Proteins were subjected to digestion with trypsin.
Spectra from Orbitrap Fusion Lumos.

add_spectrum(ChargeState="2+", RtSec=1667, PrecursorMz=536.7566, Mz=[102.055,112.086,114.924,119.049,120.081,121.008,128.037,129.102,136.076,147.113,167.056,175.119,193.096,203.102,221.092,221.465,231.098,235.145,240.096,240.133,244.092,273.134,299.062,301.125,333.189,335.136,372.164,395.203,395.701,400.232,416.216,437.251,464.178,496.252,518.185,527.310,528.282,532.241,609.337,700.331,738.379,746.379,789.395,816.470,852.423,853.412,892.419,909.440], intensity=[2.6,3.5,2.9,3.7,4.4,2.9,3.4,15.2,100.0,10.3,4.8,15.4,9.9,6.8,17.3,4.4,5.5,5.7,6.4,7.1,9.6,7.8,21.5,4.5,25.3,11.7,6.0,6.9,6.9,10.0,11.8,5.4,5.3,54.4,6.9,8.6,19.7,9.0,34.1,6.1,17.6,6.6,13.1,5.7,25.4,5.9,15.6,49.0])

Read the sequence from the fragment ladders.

The 2+ precursor at m/z 536.7566 corresponds to a neutral mass of 1071.499 Da.

y series | from C-terminus | start H2O + H+ (19.018):
y1 175.119: +156.101 = R
y3 333.189: +158.070 = a gap that could be A + S, or G + T
y4 496.252: +163.063 = Y
y5 609.337: +113.085 = L/I
y6 738.379: +129.042 = E
y7 852.423: +114.044 = N
y8 909.440: +57.017 = G
The whole peptide (MH+) lies 163.07 above the last y ion, matching Y

With a proton (1.007) as the starting point, the b ladder from the N-terminus reads:
b2 221.092: +220.085 = a gap that could be G + Y
b3 335.136: +114.044 = N
b4 464.178: +129.042 = E

From these steps alone: YGNELY<gap 158.070>R. I and L are not distinguished.

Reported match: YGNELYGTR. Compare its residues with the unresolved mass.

GT weighs 158.069, for the gap of 158.070.
Its calculated mass is 1071.499 Da, and the precursor gives 1071.499.

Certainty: very strong
Peak identities:
ion	m/z
immonium Y	136.076
y4	496.252
y8	909.440
y5	609.337
y7	852.423
y3	333.189
y6	738.379
b2	221.092
y8-NH3	892.419
y1	175.119
b3	335.136
a2	193.096
internal NE	244.092
b4	464.178
immonium R-NH3	112.086
immonium E	102.055